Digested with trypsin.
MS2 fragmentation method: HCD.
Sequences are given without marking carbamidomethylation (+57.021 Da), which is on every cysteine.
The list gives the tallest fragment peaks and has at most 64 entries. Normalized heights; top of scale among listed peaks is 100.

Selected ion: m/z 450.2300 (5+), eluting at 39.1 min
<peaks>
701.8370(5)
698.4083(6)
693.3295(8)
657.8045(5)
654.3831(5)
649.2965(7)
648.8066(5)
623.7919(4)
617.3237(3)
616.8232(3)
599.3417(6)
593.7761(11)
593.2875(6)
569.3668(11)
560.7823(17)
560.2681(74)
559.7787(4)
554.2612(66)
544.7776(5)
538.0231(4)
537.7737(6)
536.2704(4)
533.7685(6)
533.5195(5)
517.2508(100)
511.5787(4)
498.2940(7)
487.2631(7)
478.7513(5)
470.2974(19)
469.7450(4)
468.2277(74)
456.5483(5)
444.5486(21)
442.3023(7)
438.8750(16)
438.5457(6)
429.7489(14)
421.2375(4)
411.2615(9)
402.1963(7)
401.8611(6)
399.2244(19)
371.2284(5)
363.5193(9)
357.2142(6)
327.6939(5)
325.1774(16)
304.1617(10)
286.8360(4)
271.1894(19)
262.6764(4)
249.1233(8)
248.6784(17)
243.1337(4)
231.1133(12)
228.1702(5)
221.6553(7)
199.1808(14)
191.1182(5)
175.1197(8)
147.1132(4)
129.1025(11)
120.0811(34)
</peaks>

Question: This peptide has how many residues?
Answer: The peptide has 18 residues.

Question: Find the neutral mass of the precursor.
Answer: Neutral mass: 2246.114 Da; formula: (m/z − 1.00728) × 5.

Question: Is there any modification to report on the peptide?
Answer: The answer is no.

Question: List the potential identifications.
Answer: VKELVEFAQDDDRLREER (prob. 90%)

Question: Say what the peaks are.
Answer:
imm. F: 120.0811
y1: 175.1197
b2: 228.1702
int. EL: 243.1337
y6+++: 286.8360
y2: 304.1617
y7+++: 325.1774
b3: 357.2142
y8+++: 363.5193
int. KEL: 371.2284
y9+++: 401.8611
y9+++ isotope: 402.1963
y6-NH3++: 421.2375
y6++: 429.7489
a4: 442.3023
y10+++: 444.5486
y11+++: 468.2277
b4: 470.2974
y7-NH3++: 478.7513
y7++: 487.2631
y12+++: 517.2508
y8++: 544.7776
y13+++: 560.2681
b5: 569.3668
y14+++: 593.2875
y9-NH3++: 593.7761
y10-NH3++: 657.8045
y11-NH3++: 693.3295
b6: 698.4083
y11++: 701.8370